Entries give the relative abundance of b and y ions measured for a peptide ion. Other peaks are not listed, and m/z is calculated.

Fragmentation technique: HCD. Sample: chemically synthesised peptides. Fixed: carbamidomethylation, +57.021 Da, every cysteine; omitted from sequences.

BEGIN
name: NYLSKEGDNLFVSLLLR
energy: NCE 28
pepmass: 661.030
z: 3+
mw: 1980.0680
m/z  Int.  Annotation
175.119  8  y1+
278.114  34  b2+
288.203  9  y2+
350.739  3  y6++
391.198  23  b3+
401.287  17  y3+
424.274  4  y7++
478.230  3  b4+
511.233  14  b9++
514.371  18  y4+
567.775  19  b10++
601.403  100  y5+
641.309  5  b11++
690.843  2  b12++
700.472  93  y6+
734.359  2  b13++
735.367  2  b6+
752.430  8  y13++
795.946  34  y14++
847.540  64  y7+
852.488  62  y15++
907.416  4  b8+
934.020  2  y16++
960.624  4  y8+
1021.458  19  b9+
1074.667  3  y9+
1134.543  18  b10+
1246.715  3  y11+
1281.611  4  b11+
1375.758  2  y12+
END

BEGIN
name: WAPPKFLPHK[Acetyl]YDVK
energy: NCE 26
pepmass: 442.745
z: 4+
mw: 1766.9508
m/z  Int.  Annotation
147.113  26  y1+
246.181  100  y2+
258.124  12  b2+
347.692  2  y5++
361.208  2  y3+
416.222  5  y6++
464.748  38  y7++
471.934  6  y11+++
504.285  61  y12+++
508.266  3  b12+++
521.290  8  y8++
524.271  9  y4+
527.964  34  y13+++
537.798  3  b9++
594.824  22  y9++
658.872  6  y10++
694.377  13  y5+
707.398  37  y11++
755.924  3  y12++
761.896  5  b12++
831.436  4  y6+
928.489  15  y7+
1188.641  3  y9+
END

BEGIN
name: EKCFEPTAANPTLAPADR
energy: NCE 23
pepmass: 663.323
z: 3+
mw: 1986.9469
m/z  Int.  Annotation
175.119  3  y1+
181.095  3  y3++
229.622  6  y4++
418.175  3  b3+
420.732  100  y8++
458.236  53  y4+
477.754  19  y9++
482.216  9  b8++
517.734  17  b9++
529.273  52  y5+
565.244  7  b4+
574.756  25  b10++
623.282  3  b11++
642.357  37  y6+
647.841  17  y13++
673.806  10  b12++
694.286  18  b5+
712.362  3  y14++
730.348  8  b13++
743.405  17  y7+
765.867  12  b14++
840.457  83  y8+
892.387  5  b7+
954.500  9  y9+
963.424  8  b8+
1025.537  1  y10+
1034.461  19  b9+
1148.504  29  b10+
END

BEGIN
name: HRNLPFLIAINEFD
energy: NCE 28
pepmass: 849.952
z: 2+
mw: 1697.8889
m/z  Int.  Annotation
134.045  4  y1+
281.113  25  y2+
294.167  5  b2+
408.210  4  b3+
410.156  4  y3+
439.753  24  b7++
496.295  49  b8++
521.294  27  b4+
524.199  17  y4+
531.814  100  b9++
588.356  23  b10++
618.347  4  b5+
637.283  7  y5+
645.378  32  b11++
708.320  14  y6+
709.899  73  b12++
765.415  11  b6+
783.433  25  b13++
821.404  5  y7+
878.500  26  b7+
991.584  63  b8+
1062.621  32  b9+
1175.705  37  b10+
1178.609  4  y10+
1289.748  11  b11+
1418.790  8  b12+
END

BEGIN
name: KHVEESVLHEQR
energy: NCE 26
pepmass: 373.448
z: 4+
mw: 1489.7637
m/z  Int.  Annotation
175.119  18  y1+
247.640  6  b4++
261.149  1  y6+++
266.161  15  b2+
285.143  84  y4++
303.178  45  y2+
312.161  2  b5++
333.174  2  y8+++
341.685  95  y5++
355.677  7  b6++
365.230  6  b3+
391.219  38  y6++
432.220  81  y3+
434.735  98  y7++
454.897  7  y11+++
494.272  3  b4+
499.257  39  y8++
563.778  13  y9++
569.279  100  y4+
682.363  53  y5+
710.347  6  b6+
781.432  7  y6+
809.415  8  b7+
868.464  6  y7+
END

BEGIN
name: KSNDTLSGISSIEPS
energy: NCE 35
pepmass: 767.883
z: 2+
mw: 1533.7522
m/z  Int.  Annotation
106.050  8  y1+
203.103  100  y2+
330.177  2  b3+
332.145  2  y3+
445.204  3  b4+
458.740  2  b9++
502.256  1  b10++
546.252  2  b5+
659.336  5  b6+
746.368  4  b7+
803.389  12  b8+
916.473  9  b9+
1003.505  3  b10+
1090.537  6  b11+
1203.622  2  b12+
1332.664  4  b13+
END